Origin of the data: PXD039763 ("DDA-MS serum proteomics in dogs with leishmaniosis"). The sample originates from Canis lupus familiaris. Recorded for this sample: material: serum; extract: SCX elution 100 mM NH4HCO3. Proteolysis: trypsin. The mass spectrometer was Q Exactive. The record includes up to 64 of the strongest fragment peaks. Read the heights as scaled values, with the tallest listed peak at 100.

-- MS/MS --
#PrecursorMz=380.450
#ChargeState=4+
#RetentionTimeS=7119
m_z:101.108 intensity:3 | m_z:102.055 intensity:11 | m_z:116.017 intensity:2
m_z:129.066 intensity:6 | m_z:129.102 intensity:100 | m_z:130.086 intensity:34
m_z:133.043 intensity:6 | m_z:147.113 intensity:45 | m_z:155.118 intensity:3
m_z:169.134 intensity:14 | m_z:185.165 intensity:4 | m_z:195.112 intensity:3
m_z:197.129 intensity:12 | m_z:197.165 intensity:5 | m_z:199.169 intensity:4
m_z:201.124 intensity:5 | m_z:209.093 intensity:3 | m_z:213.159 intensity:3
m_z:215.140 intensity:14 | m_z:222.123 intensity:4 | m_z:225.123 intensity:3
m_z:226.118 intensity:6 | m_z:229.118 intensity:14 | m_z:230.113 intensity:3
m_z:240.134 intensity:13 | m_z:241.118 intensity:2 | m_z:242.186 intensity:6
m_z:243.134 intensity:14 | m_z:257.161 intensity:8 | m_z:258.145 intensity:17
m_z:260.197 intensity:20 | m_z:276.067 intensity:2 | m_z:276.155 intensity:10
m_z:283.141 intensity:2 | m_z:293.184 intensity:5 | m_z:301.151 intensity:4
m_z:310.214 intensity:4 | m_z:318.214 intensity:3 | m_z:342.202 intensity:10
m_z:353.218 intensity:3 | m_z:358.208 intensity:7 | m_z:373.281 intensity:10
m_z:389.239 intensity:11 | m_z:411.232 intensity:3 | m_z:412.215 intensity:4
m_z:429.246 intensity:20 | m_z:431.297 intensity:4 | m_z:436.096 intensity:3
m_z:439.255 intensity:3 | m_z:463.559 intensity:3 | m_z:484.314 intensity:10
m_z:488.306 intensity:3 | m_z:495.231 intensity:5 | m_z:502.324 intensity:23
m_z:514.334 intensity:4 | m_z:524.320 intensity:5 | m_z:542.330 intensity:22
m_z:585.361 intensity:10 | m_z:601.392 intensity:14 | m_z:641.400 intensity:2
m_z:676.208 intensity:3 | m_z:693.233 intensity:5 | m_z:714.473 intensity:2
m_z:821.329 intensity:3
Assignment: LKEC(+57.02)C(+57.02)DKPVLEK
ID confidence: good, 90%
Mods: carbamidomethylation on C4 and carbamidomethylation on C5 | Chemical formula: C64H111N17O21S2 | Calculated monoisotopic mass: 1517.7582 Da | Share of listed intensity explained: 47% | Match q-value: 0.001 | Species: Canis lupus | Measured neutral mass: 1517.771 Da
Ion assignments: 101.108 is immonium K | 102.055 is immonium E | 129.102 is y1-H2O | 130.086 is y1-NH3 | 133.043 is immonium C(cam) | 147.113 is y1 | 242.186 is b2 | 258.145 is y2-H2O | 276.155 is y2 | 293.184 is y5 2+ | 310.214 is PVL internal | 342.202 is VLE internal | 353.218 is b3-H2O | 389.239 is y3 | 436.096 is C(+57.02)C(+57.02)D internal | 439.255 is PVLE internal | 488.306 is y4 | 585.361 is y5